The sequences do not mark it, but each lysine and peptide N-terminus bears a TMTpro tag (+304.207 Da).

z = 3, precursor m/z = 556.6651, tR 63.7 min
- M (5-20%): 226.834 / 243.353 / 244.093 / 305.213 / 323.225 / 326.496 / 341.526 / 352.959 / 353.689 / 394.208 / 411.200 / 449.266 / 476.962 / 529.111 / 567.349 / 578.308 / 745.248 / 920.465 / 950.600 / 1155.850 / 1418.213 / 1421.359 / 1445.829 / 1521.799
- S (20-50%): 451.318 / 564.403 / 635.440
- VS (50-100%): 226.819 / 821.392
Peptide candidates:
  GSEQDVIALK: 99%
Mods: only the fixed ones; Chemical formula: C61[13C]14H128N14[15N]4O23; Calculated monoisotopic mass: 1666.9751 Da; Precursor mass error: -1.0 ppm; Explained intensity: 44%; Bond coverage: 7 of 9; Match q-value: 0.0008; From protein: ABC transporter ATP-binding protein (ssuB, Q6MJM5); Residues whose order the peaks leave open: G1-S2, Q4-D5
Fragment matches: b5 (821.392), y1 (451.318), y2 (564.403), y3 (635.440), b6 (920.465), b3 (578.308), b2 (449.266), whole tag (305.213), int(QD) (244.093)

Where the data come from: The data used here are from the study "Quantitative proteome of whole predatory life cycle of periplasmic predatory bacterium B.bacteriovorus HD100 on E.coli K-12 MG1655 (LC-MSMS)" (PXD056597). Source species: Bdellovibrio bacteriovorus HD100. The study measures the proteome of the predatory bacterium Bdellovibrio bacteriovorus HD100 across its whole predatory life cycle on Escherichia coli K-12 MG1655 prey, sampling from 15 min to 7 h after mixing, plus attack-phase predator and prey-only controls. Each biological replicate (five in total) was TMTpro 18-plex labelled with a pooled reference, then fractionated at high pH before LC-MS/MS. Sample details: strain: HD100 and K-12 MG1655; material: cell pellet; genotype: wild type; medium: Ca/HEPES buffer. Protease: trypsin. Source instrument: Orbitrap Fusion Lumos.